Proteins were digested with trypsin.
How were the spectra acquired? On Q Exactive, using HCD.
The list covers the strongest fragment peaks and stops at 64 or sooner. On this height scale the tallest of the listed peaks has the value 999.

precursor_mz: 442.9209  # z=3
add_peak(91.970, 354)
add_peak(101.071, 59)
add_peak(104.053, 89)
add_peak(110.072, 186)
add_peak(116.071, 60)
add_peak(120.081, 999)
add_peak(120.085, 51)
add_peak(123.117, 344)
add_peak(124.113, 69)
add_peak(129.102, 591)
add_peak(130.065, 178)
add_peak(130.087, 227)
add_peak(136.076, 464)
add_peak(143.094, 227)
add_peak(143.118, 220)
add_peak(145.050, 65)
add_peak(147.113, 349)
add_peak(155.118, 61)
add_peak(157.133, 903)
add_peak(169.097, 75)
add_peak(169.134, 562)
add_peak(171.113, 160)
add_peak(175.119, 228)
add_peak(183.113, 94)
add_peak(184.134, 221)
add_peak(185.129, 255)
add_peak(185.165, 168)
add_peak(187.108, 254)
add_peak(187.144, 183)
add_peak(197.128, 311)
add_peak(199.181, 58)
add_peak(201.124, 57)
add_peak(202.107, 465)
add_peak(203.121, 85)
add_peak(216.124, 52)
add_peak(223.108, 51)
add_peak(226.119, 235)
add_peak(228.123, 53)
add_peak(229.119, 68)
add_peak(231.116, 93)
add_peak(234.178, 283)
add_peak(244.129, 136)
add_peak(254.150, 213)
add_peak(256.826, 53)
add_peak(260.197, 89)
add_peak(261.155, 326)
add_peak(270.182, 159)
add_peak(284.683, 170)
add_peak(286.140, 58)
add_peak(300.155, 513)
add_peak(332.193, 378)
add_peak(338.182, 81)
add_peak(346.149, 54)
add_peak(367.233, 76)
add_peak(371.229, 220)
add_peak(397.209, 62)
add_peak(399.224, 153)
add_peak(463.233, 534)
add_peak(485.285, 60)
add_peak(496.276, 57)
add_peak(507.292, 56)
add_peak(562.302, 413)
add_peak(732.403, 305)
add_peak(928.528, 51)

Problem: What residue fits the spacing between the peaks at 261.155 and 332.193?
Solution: A difference of 71.038 is observed; it matches alanine (A), residue mass 71.037.

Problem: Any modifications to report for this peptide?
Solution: None.

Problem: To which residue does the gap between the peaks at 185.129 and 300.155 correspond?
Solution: The match is aspartate (D): gap 115.026, residue mass 115.027.

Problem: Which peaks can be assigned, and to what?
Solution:
147.113,y1
261.155,y2
332.193,y3
463.233,y4
562.302,y5
732.403,y7
928.528,y9
185.129,b2
300.155,b3
399.224,b4
496.276,b5
129.102,y1-18
130.087,y1-17
244.129,y2-17
157.133,a2
371.229,a4
254.150,PVG internal
270.182,VGL internal
367.233,PVGL internal
104.053,Imm-M

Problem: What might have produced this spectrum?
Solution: {"ALDVPVGLVMANK": 0.99}